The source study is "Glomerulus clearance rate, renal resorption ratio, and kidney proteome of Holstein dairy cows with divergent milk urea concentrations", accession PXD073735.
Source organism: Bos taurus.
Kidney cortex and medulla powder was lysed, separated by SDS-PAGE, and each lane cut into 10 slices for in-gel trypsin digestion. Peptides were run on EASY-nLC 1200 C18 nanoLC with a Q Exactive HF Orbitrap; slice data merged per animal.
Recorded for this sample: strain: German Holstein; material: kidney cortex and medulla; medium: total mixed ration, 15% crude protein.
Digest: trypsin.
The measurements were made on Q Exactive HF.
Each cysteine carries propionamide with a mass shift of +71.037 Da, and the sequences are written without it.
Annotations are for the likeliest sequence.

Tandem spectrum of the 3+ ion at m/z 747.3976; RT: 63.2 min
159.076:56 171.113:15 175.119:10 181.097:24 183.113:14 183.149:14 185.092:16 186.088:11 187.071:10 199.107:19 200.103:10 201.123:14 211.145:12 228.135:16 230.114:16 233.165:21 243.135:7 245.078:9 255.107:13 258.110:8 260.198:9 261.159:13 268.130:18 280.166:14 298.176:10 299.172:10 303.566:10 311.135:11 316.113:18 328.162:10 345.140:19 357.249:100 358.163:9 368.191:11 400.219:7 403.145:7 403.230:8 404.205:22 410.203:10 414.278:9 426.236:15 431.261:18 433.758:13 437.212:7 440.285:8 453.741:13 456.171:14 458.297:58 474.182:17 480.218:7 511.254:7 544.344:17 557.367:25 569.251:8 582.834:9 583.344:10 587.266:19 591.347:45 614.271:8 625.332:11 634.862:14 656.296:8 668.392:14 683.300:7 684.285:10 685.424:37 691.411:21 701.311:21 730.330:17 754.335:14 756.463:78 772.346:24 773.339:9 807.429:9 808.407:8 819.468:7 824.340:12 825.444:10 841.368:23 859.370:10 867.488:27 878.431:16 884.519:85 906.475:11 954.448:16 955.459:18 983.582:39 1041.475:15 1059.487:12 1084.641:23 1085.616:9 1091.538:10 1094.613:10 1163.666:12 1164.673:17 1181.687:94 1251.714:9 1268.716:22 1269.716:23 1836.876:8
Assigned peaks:
* 260.20 = y2
* 357.25 = y3
* 458.30 = y4
* 557.37 = y5
* 685.42 = y6
* 756.46 = y7
* 884.52 = y8
* 983.58 = y9
* 1084.64 = y10
* 1181.69 = y11
* 591.35 = y11^2
* 1268.72 = y12
* 634.86 = y12^2
* 691.41 = y13^2
* 159.08 = b2
* 230.11 = b3
* 345.14 = b4
* 474.18 = b5
* 587.27 = b6
* 701.31 = b7
* 772.35 = b8
* 859.37 = b9
* 1059.49 = b11
* 440.29 = y4-18
* 668.39 = y6-17
* 867.49 = y8-17
* 433.76 = y8-18^2
* 1163.67 = y11-18
* 1164.67 = y11-17
* 582.83 = y11-17^2
* 456.17 = b5-18
* 569.25 = b6-18
* 683.30 = b7-18
* 684.29 = b7-17
* 754.34 = b8-18
* 841.37 = b9-18
* 954.45 = b10-18
* 1041.48 = b11-18
* 171.11 = int. PT-28
* 181.10 = int. PT-18
* 183.11 = int. SL-18
* 183.15 = int. PI-28
* 185.09 = int. SP
* 186.09 = int. NA
* 187.07 = int. AD
* 199.11 = int. PT
* 200.10 = int. QA
* 201.12 = int. SL
* 211.15 = int. PI
* 228.14 = int. LN
* 243.14 = int. EL
* 245.08 = int. DE
* 258.11 = int. AAD
* 280.17 = int. LSP-18
* 298.18 = int. LSP
* 299.17 = int. LNA
* 316.11 = int. ADE
* 328.16 = int. QAQ
* 358.16 = int. DEL
* 400.22 = int. TVQA
* 426.24 = int. PTVQ
* 625.33 = int. PTVQAQ
* 955.46 = b10-18 iso1
* 1269.72 = y12 iso1
Top candidate: SAADELNASLSPTVQAQVTPIK
Reliability: 0.99
Error: +0.6 ppm
Intensity explained: 78%
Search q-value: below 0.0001
Protein match: Peroxisomal trans-2-enoyl-CoA reductase (PECR, A0AAA9TJG9)
Neutral mass: 2239.171 Da